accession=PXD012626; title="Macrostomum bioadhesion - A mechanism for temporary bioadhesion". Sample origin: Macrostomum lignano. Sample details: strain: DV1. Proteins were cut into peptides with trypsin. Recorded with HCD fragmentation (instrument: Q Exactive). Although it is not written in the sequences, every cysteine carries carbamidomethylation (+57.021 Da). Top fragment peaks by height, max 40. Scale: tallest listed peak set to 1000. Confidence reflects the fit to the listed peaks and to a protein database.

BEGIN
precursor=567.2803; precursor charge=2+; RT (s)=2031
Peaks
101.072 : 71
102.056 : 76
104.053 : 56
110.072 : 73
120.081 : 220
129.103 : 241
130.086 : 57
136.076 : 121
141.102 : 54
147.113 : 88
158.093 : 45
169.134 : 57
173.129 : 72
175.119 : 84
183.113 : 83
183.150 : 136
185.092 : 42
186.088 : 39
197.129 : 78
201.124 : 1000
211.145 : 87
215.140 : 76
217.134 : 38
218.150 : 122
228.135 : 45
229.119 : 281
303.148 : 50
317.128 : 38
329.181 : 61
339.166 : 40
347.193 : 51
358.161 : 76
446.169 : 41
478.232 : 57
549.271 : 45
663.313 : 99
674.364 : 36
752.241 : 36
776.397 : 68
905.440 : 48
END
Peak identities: y1 147.113, y2 218.150, y3 347.193, y4 478.232, y5 549.271, y6 663.313, y7 776.397, y8 905.440, b2 229.119, b3 358.161, y1-18 129.103, y1-17 130.086, y3-18 329.181, a2 201.124, internal-NA-28 158.093, internal-NA 186.088, internal-IN 228.135, internal-NAM 317.128, internal-NAME 446.169, E immonium 102.056, M immonium 104.053
Possible peptides:
  DLEINAMEAK (0.99)
Monoisotopic mass: 1132.5434 Da; Share of listed intensity explained: 64%; Backbone bonds with an ion: 8 of 9; Observed mass: 1132.546 Da; Cleavage: one end was not made by the enzyme; Residues the ladder does not order: D1-L2